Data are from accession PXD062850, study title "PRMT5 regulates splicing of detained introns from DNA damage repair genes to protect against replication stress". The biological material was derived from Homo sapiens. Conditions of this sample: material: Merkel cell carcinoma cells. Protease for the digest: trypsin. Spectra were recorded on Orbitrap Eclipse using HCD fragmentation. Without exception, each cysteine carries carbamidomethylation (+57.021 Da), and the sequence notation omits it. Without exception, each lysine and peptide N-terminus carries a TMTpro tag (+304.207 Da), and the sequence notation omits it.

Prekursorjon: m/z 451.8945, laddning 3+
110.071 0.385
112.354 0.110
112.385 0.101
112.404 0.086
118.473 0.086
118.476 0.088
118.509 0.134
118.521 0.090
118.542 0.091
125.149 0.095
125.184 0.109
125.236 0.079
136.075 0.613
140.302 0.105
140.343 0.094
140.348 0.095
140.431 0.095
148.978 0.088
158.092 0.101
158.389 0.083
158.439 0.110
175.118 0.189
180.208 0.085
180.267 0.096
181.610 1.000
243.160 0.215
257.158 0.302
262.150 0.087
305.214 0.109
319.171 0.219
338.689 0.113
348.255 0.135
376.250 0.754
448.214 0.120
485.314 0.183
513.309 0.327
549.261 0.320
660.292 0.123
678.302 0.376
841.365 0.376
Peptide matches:
1. AHYETEGSR | very high
Modifications: only the fixed ones | Elemental formula: C51[13C]7H89N15[15N]2O20 | Calculated mass: 1352.6645 Da | Matched intensity: 61% | Cleavages seen: 8 of 8 | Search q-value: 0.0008 | Residues whose order the peaks leave open: none
Marked peaks:
110.071 0.385 (imm H)
112.354 0.110 (?)
112.385 0.101 (?)
112.404 0.086 (?)
118.473 0.086 (?)
118.476 0.088 (?)
118.509 0.134 (?)
118.521 0.090 (?)
118.542 0.091 (?)
125.149 0.095 (?)
125.184 0.109 (?)
125.236 0.079 (?)
136.075 0.613 (imm Y)
140.302 0.105 (?)
140.343 0.094 (?)
140.348 0.095 (?)
140.431 0.095 (?)
148.978 0.088 (?)
158.092 0.101 (y1-NH3)
158.389 0.083 (?)
158.439 0.110 (?)
175.118 0.189 (y1)
180.208 0.085 (?)
180.267 0.096 (?)
181.610 1.000 (?)
243.160 0.215 (?)
257.158 0.302 (b2(2+))
262.150 0.087 (y2)
305.214 0.109 (tag ion)
319.171 0.219 (y3)
338.689 0.113 (b3(2+))
348.255 0.135 (a1)
376.250 0.754 (b1)
448.214 0.120 (y4)
485.314 0.183 (a2)
513.309 0.327 (b2)
549.261 0.320 (y5)
660.292 0.123 (y6-H2O)
678.302 0.376 (y6)
841.365 0.376 (y7)